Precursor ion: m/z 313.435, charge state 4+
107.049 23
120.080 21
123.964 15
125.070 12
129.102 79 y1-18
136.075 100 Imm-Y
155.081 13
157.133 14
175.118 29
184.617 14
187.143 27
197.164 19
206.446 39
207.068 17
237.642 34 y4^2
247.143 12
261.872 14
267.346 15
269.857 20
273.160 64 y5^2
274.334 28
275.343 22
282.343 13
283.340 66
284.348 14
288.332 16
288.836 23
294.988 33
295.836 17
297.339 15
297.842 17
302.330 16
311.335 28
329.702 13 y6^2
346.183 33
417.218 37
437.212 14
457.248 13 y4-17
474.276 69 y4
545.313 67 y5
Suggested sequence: KIYSTLAGNRK - 90%
Precursor neutral mass: 1249.711 Da
Residues the ladder does not order: K1-T5, G8-K11

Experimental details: Sample origin: Mus musculus. Sample details: treatment: anti-DBT antibody pull-down. Protein cleavage by trypsin. The spectra come from Q Exactive, and fragmentation was by HCD.